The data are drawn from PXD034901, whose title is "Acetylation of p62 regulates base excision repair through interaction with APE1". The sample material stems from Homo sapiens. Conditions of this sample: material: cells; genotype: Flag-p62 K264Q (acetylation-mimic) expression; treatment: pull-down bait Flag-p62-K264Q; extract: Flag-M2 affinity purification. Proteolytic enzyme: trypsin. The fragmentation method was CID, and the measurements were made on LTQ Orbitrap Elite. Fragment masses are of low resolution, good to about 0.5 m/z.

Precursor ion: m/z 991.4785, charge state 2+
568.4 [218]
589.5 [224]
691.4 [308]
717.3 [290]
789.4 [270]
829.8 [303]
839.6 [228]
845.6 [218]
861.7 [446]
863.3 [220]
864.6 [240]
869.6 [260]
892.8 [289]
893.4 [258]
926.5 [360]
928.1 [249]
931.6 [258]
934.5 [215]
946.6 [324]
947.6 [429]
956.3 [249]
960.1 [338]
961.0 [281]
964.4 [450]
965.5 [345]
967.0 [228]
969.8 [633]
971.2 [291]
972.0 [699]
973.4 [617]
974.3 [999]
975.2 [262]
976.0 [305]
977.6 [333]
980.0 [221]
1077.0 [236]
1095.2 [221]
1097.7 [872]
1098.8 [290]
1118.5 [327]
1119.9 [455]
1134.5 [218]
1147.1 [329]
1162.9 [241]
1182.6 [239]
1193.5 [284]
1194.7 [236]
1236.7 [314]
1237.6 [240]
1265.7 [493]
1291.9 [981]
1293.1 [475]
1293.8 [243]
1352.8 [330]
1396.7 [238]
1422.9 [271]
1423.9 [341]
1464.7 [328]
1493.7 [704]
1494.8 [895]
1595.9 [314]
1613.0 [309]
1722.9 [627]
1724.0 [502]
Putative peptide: EVAAFAQFGSDLDAATQQL (almost certain)
Mods: none
Calculated monoisotopic mass: 1980.9429 Da
Error: -0.2 ppm
Bond coverage: 7 of 18
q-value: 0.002
Source protein: ATP synthase F(1) complex subunit alpha, mitochondrial (ATP5F1A, P25705)
Protein positions: 442-460
Organism: Homo sapiens
Marked peaks:
568.4 [218] ?
589.5 [224] b6
691.4 [308] ?
717.3 [290] b7
789.4 [270] ?
829.8 [303] ?
839.6 [228] ?
845.6 [218] ?
861.7 [446] ?
863.3 [220] ?
864.6 [240] b8
869.6 [260] ?
892.8 [289] ?
893.4 [258] ?
926.5 [360] ?
928.1 [249] ?
931.6 [258] ?
934.5 [215] ?
946.6 [324] ?
947.6 [429] ?
956.3 [249] ?
960.1 [338] ?
961.0 [281] ?
964.4 [450] ?
965.5 [345] ?
967.0 [228] ?
969.8 [633] ?
971.2 [291] ?
972.0 [699] ?
973.4 [617] ?
974.3 [999] ?
975.2 [262] ?
976.0 [305] ?
977.6 [333] ?
980.0 [221] ?
1077.0 [236] ?
1095.2 [221] ?
1097.7 [872] ?
1098.8 [290] ?
1118.5 [327] y11
1119.9 [455] ?
1134.5 [218] ?
1147.1 [329] ?
1162.9 [241] ?
1182.6 [239] ?
1193.5 [284] ?
1194.7 [236] ?
1236.7 [314] b12
1237.6 [240] b12 iso1
1265.7 [493] y12
1291.9 [981] ?
1293.1 [475] ?
1293.8 [243] ?
1352.8 [330] ?
1396.7 [238] ?
1422.9 [271] ?
1423.9 [341] ?
1464.7 [328] y14
1493.7 [704] b15
1494.8 [895] ?
1595.9 [314] ?
1613.0 [309] ?
1722.9 [627] b17
1724.0 [502] b17 iso1